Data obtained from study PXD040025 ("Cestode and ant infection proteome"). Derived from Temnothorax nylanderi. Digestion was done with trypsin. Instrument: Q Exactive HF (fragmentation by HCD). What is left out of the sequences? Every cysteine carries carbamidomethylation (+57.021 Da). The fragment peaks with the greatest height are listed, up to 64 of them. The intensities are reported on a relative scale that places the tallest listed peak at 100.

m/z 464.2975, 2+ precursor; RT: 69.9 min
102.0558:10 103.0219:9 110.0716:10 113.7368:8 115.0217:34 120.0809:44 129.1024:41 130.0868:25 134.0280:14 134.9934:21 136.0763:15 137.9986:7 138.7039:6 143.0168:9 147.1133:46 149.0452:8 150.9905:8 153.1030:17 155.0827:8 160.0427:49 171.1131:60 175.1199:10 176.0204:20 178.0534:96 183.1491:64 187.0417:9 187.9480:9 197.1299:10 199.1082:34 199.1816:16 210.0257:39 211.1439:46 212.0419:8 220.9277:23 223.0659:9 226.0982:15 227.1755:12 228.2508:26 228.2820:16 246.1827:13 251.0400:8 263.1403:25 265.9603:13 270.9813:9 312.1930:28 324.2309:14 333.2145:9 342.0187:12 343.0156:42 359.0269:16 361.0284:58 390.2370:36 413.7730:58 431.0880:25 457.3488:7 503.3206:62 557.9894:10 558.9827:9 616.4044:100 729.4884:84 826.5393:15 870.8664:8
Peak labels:
- y1, 147.1133
- y2, 246.1827
- y3, 333.2145
- y4, 390.2370
- y5, 503.3206
- y6, 616.4044
- y7, 729.4884
- y8, 826.5393
- y8^2+, 413.7730
- b2, 199.1082
- b3, 312.1930
- y1-18, 129.1024
- y1-17, 130.0868
- a2, 171.1131
- PLL internal, 324.2309
First choice: TPLLIGSVK
Probability correct: 50%
Competing matches: TPLLLGSVK (50%)
The sequence fits with Ile and with Leu.
Measured neutral mass: 926.580 Da